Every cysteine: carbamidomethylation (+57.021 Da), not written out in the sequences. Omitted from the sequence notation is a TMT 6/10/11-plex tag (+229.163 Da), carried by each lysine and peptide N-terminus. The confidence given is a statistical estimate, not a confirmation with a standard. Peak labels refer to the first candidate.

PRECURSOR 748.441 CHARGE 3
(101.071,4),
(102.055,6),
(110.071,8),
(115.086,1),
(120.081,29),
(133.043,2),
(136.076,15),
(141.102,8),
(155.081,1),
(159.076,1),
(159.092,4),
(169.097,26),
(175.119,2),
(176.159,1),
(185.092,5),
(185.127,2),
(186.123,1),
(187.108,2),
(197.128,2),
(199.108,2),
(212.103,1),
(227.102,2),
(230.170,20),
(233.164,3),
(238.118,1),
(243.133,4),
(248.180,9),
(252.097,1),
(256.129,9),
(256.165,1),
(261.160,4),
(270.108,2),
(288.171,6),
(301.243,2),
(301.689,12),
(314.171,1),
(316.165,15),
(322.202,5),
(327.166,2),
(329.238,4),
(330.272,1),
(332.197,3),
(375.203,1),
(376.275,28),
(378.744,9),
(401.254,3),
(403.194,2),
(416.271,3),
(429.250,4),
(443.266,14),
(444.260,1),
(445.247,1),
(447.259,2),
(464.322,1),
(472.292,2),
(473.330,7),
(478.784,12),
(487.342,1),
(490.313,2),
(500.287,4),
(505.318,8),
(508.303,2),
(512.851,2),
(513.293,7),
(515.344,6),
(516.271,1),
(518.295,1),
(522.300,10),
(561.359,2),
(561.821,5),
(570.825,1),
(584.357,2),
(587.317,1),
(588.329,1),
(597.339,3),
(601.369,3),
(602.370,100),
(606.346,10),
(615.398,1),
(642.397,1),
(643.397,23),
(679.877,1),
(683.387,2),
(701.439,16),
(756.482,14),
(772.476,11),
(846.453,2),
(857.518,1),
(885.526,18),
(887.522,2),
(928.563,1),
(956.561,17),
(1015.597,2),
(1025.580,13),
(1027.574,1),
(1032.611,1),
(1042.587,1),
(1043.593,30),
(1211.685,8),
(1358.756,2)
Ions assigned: 376.275 (y1) | 505.318 (y2) | 602.370 (y3) | 301.689 (y3 2+) | 701.439 (y4) | 772.476 (y5) | 329.238 (b1) | 416.271 (b2) | 515.344 (b3) | 643.397 (b4) | 756.482 (b5) | 885.526 (b6) | 956.561 (b7) | 1043.593 (b8) | 1211.685 (b10) | 1358.756 (b11) | 584.357 (y3-H2O) | 1015.597 (y7-NH3) | 508.303 (y7-NH3 2+) | 1025.580 (b8-H2O) | 301.243 (a1) | 487.342 (a3) | 615.398 (a4) | 928.563 (a7) | 141.102 (internal PA-CO) | 159.076 (internal AS) | 169.097 (internal PA) | 185.092 (internal SP) | 185.127 (internal LA) | 187.108 (internal SV) | 197.128 (internal VP) | 199.108 (internal PE-CO) | 227.102 (internal PE) | 233.164 (internal FL-CO) | 238.118 (internal ASP-H2O) | 243.133 (internal LE) | 256.129 (internal ASP) | 261.160 (internal FL) | 314.171 (internal LEA) | 316.165 (internal PAF) | 327.166 (internal ASPA) | 332.197 (internal AFL) | 429.250 (internal PAFL) | 500.287 (internal PAFLA) | 101.071 (Imm-Q) | 102.055 (Imm-E) | 120.081 (Imm-F) | 230.170 (cleaved tag)
Ranking:
1) VSVQLEASPAFLAVPEK (99%)
Chemical formula: C98[13C]8H173N21[15N]2O29 | Calculated mass: 2242.2979 Da | Share of listed intensity explained: 73% | Organism: Bos taurus

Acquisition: The sample originates from Bos taurus. Sample conditions: material: serum; time: 12-24 h after calving; mixed groups: retained placenta and physiologic puerperium samples plus pooled internal standard. Enzyme: trypsin. Spectra from Q Exactive.